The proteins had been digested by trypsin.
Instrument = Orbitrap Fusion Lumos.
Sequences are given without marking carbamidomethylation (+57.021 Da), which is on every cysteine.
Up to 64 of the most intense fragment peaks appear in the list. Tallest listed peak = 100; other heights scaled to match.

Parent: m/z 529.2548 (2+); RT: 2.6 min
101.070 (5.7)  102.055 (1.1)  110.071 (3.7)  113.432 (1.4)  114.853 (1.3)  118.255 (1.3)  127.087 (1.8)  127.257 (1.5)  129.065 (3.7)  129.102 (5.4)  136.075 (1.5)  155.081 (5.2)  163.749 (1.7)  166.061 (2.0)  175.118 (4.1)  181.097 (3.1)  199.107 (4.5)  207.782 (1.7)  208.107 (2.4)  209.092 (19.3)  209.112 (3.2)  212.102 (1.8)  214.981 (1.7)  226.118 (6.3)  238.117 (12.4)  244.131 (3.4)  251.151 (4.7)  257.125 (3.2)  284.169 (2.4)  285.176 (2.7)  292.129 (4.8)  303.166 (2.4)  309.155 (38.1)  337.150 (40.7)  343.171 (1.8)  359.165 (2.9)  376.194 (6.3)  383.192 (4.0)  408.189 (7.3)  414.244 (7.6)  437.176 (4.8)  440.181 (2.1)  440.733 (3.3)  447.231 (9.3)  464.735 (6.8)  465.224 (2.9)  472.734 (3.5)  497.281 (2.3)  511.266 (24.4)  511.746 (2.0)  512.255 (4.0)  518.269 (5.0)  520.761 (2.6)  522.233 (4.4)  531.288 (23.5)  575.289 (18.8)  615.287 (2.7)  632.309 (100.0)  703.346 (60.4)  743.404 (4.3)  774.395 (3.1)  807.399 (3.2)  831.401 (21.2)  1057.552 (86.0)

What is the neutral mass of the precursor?
A neutral mass of 1056.495 Da follows from (m/z − 1.00728) × 2.

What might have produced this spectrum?
  EPGAAGGAAGGSR	firm, 99%

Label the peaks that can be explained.
101.070 (GA-CO internal), 102.055 (a1), 127.087 (PG-CO internal), 129.065 (GA internal), 155.081 (PG internal), 175.118 (y1), 199.107 (a2), 209.092 (b2-H2O), 226.118 (PGA internal), 257.125 (GAAG internal), 337.150 (b4-H2O), 343.171 (y9-H2O 2+), 359.165 (y4-NH3), 376.194 (y4), 408.189 (b5-H2O), 447.231 (y5), 464.735 (y12 2+), 518.269 (y6), 522.233 (b7-H2O), 575.289 (y7), 615.287 (y8-NH3), 632.309 (y8), 703.346 (y9), 774.395 (y10), 831.401 (y11)

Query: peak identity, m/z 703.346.
m/z 703.346, ion y9, the last 9 residues (AGGAAGGSR), charge 1+.